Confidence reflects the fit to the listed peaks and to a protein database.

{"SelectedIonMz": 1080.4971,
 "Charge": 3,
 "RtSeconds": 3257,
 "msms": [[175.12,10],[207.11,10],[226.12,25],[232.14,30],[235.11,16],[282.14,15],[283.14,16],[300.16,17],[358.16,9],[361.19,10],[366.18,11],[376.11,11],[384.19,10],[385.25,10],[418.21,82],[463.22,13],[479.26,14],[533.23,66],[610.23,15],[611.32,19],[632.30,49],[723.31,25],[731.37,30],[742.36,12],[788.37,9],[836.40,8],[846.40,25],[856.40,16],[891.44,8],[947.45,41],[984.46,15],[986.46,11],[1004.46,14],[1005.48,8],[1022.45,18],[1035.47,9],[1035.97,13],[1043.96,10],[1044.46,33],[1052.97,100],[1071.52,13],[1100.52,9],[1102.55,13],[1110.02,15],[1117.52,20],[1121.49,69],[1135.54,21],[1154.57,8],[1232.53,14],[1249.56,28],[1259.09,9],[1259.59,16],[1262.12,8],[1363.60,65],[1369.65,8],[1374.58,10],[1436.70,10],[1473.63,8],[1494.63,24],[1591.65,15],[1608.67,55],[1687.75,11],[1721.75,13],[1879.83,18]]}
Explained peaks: y1 = 175.12, y2 = 232.14, y3 = 361.19, y4 = 418.21, y5 = 533.23, y6 = 632.30, y7 = 731.37, y8 = 846.40, y9 = 947.45, y10 = 1121.49, y11 = 1249.56, y12 = 1363.60, y13 = 1494.63, y14 = 1608.67, y15 = 1721.75, y17 = 1879.83, y18++ = 1004.46, y19++ = 1052.97, y23++ = 1259.09, b2 = 235.11, b4 = 463.22, b6 = 723.31, b9 = 1022.45, b10 = 1135.54, y11-NH3 = 1232.53, y14-NH3 = 1591.65, y19-H2O++ = 1043.96, y19-NH3++ = 1044.46, y20-H2O++ = 1100.52, b10-H2O = 1117.52, a2 = 207.11, PQ internal = 226.12, PQG internal = 283.14, ALD internal = 300.16, LDE internal = 358.16, PQGT internal = 384.19, PQGTIN internal = 611.32, y23++ isotope = 1259.59
Best hit: YALDEMPTTLPQGTINMNQC[Propionamide]TDVVDGEGR
Confidence: fairly high
Alternative assignments: nothing close
Monoisotopic mass: 3238.4581 Da
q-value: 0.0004
Source protein: Myosin phosphatase Rho-interacting protein (MPRIP, Q6WCQ1)
Position in protein: 84-112
Observed mass: 3238.469 Da
Order not shown by the fragments: Y1-A2, L3-D4, E5-M6, P7-T9, G13-T14

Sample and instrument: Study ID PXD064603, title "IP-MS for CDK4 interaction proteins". The specimen is from Homo sapiens. Recorded for this sample: strain: HEK-293T; material: cells; genotype: Flag-CDK4 overexpression; treatment: anti-Flag immunoprecipitation; time: 48 h after transfection; extract: Flag M2-agarose pull-down, SDS-PAGE. The sample was digested using trypsin. Mass spectrometer: Orbitrap Fusion Lumos. Fragmentation method: HCD.